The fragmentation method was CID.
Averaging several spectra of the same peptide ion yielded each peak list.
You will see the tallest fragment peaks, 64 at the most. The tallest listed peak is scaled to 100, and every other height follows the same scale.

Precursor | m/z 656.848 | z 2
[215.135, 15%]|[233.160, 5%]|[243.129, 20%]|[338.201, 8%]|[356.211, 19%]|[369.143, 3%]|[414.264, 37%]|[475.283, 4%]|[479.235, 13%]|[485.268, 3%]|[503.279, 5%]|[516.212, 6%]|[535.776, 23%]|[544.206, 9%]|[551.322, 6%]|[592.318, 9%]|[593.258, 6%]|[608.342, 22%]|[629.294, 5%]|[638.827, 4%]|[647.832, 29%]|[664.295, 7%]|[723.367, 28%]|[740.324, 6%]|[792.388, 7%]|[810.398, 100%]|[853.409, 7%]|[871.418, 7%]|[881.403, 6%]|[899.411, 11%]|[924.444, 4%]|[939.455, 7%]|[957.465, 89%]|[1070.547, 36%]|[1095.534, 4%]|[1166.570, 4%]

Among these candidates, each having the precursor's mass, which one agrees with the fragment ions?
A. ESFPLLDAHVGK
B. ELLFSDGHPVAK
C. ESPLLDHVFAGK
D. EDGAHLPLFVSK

B fits best.

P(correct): 99%
Fragment ions:
a2	215.135
b2	243.129
b3-H2O	338.201
b3	356.211
y4	414.264
a4	475.283
y9++	479.235
b4-H2O	485.268
b4	503.279
y10++	535.776
y5	551.322
y11++	592.318
y6	608.342
parent-H2O++	647.832
y7	723.367
y8-H2O	792.388
y8	810.398
a8	871.418
b8-H2O	881.403
b8	899.411
y9-H2O	939.455
y9	957.465
y10	1070.547
b10	1095.534
b11	1166.570